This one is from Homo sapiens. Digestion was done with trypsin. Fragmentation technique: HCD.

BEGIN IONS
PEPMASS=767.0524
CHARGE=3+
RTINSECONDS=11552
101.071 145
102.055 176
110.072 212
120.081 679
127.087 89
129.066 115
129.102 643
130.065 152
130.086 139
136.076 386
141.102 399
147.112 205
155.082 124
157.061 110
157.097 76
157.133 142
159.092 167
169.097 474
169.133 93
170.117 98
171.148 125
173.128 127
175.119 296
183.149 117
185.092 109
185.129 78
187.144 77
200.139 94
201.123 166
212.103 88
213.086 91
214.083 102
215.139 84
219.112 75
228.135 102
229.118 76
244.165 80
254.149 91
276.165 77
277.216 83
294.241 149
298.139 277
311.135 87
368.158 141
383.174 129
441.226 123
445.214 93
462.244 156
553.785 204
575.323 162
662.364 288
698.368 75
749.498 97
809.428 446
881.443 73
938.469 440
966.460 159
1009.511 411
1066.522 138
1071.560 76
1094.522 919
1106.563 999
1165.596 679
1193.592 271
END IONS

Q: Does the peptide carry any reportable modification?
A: Modified: yes (acetylation on the N-terminus).

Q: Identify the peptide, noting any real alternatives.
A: (ac)-AGGPGLERGEAGVPAEFSIWTR
Estimated probability: 99%
Runners-up: -

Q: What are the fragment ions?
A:
175.12  y1+
276.17  y2+
462.24  y3+
575.32  y4+
662.36  y5+
809.43  y6+
938.47  y7+
1009.51  y8+
1106.56  y9+
553.79  y9++
966.46  b10+
1094.52  b12+
1193.59  b13+
445.21  y3-NH3+
1066.52  a12+
1165.60  a13+
101.07  internal AG-CO
127.09  internal GP-CO
129.07  internal AG
129.10  internal GV-CO
141.10  internal PA-CO
155.08  internal GP
157.10  internal GV
169.10  internal PA
173.13  internal SI-CO
201.12  internal SI
212.10  internal GGP
228.14  internal AGV
254.15  internal GVP
298.14  internal PAE
102.06  imm. E
120.08  imm. F
159.09  imm. W